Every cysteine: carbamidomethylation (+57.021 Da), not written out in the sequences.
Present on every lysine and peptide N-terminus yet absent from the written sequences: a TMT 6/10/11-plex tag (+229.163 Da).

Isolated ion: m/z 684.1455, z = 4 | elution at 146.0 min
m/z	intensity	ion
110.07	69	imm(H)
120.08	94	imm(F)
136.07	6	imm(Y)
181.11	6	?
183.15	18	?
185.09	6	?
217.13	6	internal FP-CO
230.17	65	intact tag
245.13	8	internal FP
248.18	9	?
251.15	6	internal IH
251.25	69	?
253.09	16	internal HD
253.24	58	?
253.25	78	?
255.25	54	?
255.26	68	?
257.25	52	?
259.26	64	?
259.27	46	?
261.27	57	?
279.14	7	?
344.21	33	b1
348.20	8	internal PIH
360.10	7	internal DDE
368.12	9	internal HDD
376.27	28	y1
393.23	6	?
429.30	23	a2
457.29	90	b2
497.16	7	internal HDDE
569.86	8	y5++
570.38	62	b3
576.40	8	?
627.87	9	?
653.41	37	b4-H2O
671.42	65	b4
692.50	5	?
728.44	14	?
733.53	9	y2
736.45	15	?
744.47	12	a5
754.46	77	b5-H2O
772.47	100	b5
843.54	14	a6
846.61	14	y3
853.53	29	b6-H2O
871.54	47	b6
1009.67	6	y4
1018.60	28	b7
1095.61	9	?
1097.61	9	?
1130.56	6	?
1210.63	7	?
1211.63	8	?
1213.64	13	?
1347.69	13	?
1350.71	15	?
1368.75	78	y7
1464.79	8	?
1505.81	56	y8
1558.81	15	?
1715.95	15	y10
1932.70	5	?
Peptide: NILTTVFPIHDDEYLKK - confident, 99%
Molecular formula: C119[13C]12H208N25[15N]3O34
Calculated monoisotopic mass: 2732.5721 Da
Matched intensity: 60%
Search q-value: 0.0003
Neutral mass: 2732.553 Da
Residues the ladder does not order: P8-I9

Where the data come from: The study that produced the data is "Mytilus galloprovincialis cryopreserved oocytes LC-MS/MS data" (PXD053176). The material is from Mytilus galloprovincialis. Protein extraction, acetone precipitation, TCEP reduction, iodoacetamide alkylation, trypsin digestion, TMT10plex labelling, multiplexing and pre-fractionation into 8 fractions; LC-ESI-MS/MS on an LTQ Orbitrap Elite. enzyme=trypsin. Mass spectrometer: LTQ Orbitrap Elite.